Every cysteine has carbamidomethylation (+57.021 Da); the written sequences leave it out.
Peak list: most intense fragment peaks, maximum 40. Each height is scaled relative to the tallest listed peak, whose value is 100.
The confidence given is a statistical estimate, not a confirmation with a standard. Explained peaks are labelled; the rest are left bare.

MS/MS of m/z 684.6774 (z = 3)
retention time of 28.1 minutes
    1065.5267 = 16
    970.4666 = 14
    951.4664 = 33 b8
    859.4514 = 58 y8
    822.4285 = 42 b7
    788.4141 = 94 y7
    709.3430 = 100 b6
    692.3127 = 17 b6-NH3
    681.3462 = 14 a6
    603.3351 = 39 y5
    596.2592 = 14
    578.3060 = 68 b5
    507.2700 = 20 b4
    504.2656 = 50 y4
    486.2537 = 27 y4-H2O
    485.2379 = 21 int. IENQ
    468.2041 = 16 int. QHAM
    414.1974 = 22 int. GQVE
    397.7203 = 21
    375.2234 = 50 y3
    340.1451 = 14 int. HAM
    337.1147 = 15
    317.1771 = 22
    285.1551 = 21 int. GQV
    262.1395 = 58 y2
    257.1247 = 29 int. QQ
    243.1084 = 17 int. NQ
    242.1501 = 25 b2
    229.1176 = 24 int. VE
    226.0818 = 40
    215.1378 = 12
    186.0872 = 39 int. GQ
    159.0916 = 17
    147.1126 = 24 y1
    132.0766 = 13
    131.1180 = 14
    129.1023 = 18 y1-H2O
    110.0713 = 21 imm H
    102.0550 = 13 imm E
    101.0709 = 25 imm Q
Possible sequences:
#1 LQQHAMIENQAGQVEIDK (near certain)
Elemental formula: C86H142N26O30S | Calculated mass: 2051.0106 Da | Precursor mass error: -0.1 ppm | Backbone bonds with an ion: 13 of 17 | Observed mass: 2051.010 Da | Order not shown by the fragments: L1-Q2, Q3-H4, N9-Q10, G12-Q13

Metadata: Sample details: run type: standard. Frag. method: HCD. Material: synthetic peptides.